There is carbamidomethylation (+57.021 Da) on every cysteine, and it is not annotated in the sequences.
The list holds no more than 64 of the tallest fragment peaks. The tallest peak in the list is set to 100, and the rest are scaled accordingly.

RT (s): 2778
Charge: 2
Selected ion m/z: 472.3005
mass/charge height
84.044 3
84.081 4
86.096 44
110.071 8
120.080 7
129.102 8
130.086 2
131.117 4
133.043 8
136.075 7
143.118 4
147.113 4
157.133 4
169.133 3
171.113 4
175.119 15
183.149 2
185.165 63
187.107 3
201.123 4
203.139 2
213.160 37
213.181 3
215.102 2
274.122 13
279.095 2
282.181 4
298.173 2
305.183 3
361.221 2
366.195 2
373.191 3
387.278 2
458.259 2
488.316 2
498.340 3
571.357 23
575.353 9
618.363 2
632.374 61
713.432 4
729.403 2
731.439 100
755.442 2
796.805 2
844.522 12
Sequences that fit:
1. VLVGSTLVR: almost certain
Modifications: none
Error: +0.2 ppm
Matched intensity: 69%
Cleavages seen: 7 of 8
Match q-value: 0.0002
Species: Toxoplasma gondii
Neutral mass: 942.586 Da
Order taken from the database: L7-V8
Annotated peaks: Imm-L/I at 86.096, y1+ at 175.119, a2+ at 185.165, b2+ at 213.160, y3+ at 387.278, y4+ at 488.316, y5+ at 575.353, y6+ at 632.374, y7-H2O+ at 713.432, y7+ at 731.439, y8+ at 844.522

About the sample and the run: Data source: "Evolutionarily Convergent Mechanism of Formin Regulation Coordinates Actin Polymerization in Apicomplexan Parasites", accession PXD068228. Sample origin: Toxoplasma gondii ME49. Sample details: strain: ME49; extract: in-gel tryptic digest. Cleaved with trypsin. Analysis was carried out on Orbitrap Eclipse.